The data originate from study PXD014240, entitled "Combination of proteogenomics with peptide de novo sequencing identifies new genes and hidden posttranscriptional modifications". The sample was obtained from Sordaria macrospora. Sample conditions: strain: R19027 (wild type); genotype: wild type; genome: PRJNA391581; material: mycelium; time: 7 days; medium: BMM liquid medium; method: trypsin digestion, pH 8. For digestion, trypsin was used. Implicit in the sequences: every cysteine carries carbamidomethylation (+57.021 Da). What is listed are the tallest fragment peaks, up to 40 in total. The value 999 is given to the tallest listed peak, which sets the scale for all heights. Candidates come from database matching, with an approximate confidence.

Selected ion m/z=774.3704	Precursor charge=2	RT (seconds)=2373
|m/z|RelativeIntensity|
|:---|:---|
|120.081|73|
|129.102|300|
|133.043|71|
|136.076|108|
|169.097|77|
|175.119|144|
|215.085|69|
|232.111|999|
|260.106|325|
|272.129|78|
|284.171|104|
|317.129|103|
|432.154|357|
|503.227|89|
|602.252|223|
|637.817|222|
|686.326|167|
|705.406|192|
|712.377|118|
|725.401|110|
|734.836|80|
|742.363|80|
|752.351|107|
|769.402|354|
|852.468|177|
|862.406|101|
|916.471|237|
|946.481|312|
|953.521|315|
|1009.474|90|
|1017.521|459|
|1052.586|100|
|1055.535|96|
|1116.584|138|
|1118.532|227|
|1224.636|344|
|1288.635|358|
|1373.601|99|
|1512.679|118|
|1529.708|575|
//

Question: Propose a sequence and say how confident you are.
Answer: CVGDVTFGPM[+15.9949]LAHK 0.99

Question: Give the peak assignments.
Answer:
m/z 120.081: Imm-F
m/z 129.102: y1-H2O
m/z 133.043: a1
m/z 232.111: a2
m/z 260.106: b2
m/z 284.171: y2
m/z 317.129: b3
m/z 432.154: b4
m/z 705.406: y7-CH4SO
m/z 712.377: y6
m/z 769.402: y7
m/z 852.468: y8-CH4SO
m/z 916.471: y8
m/z 953.521: y9-CH4SO
m/z 1017.521: y9
m/z 1052.586: y10-CH4SO
m/z 1116.584: y10
m/z 1224.636: y12-CH4SO
m/z 1288.635: y12
Apparently also in the isolation window: GTDRGDFIFYSNR (2+), giving y1 175.119, b6 602.252, y5 686.326, b8 862.406, y7 946.481, b9 1009.474, y9 1118.532